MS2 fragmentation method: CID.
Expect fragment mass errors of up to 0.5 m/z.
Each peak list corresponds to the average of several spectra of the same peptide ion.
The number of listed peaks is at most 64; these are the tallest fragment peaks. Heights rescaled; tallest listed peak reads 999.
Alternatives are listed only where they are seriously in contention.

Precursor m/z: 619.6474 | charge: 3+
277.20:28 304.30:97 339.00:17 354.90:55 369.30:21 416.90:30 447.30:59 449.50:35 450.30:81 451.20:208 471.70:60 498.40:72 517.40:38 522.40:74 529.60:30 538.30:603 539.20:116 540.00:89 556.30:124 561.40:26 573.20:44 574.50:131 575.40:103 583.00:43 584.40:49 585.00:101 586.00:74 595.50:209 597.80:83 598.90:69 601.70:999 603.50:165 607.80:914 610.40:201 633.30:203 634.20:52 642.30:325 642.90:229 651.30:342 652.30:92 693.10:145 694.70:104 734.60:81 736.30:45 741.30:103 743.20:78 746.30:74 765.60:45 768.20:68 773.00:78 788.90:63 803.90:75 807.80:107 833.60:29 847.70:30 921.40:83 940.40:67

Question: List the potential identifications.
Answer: EIETTSPSIFTLSFER
Confidence in the match: very strong, 99%

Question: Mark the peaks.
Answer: 304.30 y2 | 451.20 y3 | 538.30 y4 | 651.30 y5 | 450.30 y7^2 | 642.30 y11^2 | 693.10 y12^2 | 807.80 y14^2 | 574.50 b5 | 556.30 b5-H2O | 734.60 y13-H2O^2 or y6-H2O | 539.20 y4 isotope | 652.30 y5 isotope